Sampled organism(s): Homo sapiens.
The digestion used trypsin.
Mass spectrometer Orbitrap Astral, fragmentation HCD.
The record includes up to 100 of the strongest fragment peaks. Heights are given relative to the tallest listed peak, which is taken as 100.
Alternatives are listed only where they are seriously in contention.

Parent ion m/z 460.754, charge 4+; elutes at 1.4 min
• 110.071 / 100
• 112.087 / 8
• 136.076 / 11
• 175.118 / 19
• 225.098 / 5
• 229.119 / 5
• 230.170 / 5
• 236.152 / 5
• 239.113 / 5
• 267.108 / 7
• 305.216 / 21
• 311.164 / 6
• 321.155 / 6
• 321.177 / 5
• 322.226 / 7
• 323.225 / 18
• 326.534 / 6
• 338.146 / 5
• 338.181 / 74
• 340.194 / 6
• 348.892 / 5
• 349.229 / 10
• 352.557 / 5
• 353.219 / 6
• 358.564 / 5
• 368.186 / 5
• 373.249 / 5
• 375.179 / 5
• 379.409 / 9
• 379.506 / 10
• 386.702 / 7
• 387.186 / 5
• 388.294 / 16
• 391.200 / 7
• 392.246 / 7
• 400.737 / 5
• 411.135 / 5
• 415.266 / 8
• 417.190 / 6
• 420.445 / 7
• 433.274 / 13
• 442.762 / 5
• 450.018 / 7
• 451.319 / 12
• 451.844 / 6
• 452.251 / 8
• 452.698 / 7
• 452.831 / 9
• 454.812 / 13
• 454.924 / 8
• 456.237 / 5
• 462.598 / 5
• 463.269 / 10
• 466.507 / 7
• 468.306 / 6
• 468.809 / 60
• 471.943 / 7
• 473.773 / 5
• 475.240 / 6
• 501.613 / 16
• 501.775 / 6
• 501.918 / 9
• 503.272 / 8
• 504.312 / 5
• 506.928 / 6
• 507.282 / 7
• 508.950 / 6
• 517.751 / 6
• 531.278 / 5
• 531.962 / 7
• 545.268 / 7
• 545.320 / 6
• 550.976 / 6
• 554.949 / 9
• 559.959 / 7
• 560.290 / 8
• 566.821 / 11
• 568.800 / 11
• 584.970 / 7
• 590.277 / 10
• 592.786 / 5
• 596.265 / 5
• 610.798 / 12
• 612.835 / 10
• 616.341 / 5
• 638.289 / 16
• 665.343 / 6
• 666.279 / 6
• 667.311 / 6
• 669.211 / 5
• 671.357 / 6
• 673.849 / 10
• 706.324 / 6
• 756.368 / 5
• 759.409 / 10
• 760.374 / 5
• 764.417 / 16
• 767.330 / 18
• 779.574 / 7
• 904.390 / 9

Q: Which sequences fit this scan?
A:
1) [TMTpro]-QAK[TMTpro]HEANDYR, probability 0.99

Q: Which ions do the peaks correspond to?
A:
  110.071 imm. H
  112.087 imm. R-NH3
  136.076 imm. Y
  175.118 y1
  305.216 tag ion
  321.155 y2-NH3
  338.146 int HEA
  338.181 y2
  358.564 b4³⁺
  433.274 b1
  452.698 y7²⁺
  463.269 b7³⁺
  468.809 b3²⁺
  501.613 b8³⁺
  504.312 b2
  638.289 y5
  767.330 y6
  904.390 y7

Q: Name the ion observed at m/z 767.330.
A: The signal at m/z 767.330 corresponds to y6, namely the last 6 residues (EANDYR), charge 1+.

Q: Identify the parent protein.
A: Glial fibrillary acidic protein (GFAP, P14136), residues 277 to 286.

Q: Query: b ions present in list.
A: b1, b2, b3, b4, b7 and b8.

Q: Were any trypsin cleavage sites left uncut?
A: 1: after K3.